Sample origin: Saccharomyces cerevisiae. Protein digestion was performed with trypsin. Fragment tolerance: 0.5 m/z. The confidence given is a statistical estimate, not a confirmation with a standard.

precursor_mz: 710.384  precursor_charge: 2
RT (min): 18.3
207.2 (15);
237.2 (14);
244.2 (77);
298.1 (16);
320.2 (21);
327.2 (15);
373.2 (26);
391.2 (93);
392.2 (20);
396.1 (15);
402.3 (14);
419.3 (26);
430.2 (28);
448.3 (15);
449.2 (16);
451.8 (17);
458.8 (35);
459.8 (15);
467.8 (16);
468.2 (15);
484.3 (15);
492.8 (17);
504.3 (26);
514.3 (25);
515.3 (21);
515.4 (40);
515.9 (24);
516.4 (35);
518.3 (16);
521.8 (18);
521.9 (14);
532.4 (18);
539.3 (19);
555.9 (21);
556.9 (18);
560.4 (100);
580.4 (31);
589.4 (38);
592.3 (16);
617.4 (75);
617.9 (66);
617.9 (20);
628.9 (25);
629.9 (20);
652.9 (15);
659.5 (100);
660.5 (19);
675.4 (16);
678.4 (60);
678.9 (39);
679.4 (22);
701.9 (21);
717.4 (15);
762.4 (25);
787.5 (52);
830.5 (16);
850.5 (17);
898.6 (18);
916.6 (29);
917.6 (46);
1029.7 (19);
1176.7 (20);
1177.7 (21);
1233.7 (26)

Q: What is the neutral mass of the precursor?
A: From (m/z − 1.00728) × 2 we get 1418.753 Da.

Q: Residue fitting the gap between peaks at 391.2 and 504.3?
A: Observed 113.1, residue mass 113.1, matched to leucine or isoleucine (L/I).

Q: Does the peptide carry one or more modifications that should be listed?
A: Yes, specifically oxidation on M10.

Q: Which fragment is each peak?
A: {"244.2": "y3", "391.2": "y4", "504.3": "y5", "555.9": "y10²⁺", "560.4": "b5", "659.5": "b6", "787.5": "b7", "916.6": "b8", "458.8": "b8²⁺", "1029.7": "b9", "515.4": "b9²⁺", "1176.7": "b10", "1233.7": "b11", "617.4": "b11²⁺", "373.2": "y4-H2O", "898.6": "b8-H2O", "419.3": "a4", "532.4": "a5", "392.2": "y4 M+1", "660.5": "b6 M+1"}

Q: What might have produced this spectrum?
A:
* VPIHIVQELM(+15.99)GPA, probability 99%